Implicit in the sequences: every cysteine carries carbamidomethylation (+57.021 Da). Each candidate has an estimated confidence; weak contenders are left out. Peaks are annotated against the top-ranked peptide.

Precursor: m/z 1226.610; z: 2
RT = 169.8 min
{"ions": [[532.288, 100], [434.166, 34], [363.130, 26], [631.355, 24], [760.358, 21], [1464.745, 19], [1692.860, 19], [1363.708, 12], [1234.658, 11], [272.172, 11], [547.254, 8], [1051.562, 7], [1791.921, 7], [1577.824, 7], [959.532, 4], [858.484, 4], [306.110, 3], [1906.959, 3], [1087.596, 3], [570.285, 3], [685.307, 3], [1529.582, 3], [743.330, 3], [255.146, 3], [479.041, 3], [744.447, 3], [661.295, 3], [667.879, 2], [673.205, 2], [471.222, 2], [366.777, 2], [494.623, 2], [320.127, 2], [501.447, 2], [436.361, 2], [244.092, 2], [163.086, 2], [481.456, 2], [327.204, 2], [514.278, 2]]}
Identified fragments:
163.086 → a1
244.092 → internal-DGA
255.146 → y2-NH3
272.172 → y2
306.110 → b2
327.204 → internal-LNV
363.130 → b3
434.166 → b4
514.278 → y4-H2O
532.288 → y4
547.254 → b5
631.355 → y5
661.295 → b6
743.330 → b7-NH3
744.447 → y6
760.358 → b7
858.484 → y7
959.532 → y8
1087.596 → y9
1234.658 → y10
1363.708 → y11
1464.745 → y12
1577.824 → y13
1692.860 → y14
1791.921 → y15
Hits: {"[Carbamyl]-FDGALNVDLTEFQTNLVPYPR": 0.99}
Modified residues: carbamylation on the N-terminus | Chemical formula: C111H166N28O35 | Monoisotopic mass: 2451.2070 Da | Explained intensity: 89% | Cleavages seen: 17 of 20 | Order not shown by the fragments: F1-D2, P18-Y19, P20-R21

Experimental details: Sample origin: Homo sapiens. The sample: run type: fraction series; strain: HEK293; material: cells; dose: 25 µg peptide; fraction: 01. Peptides were produced with trypsin as the protease. MS/MS fragmentation: HCD.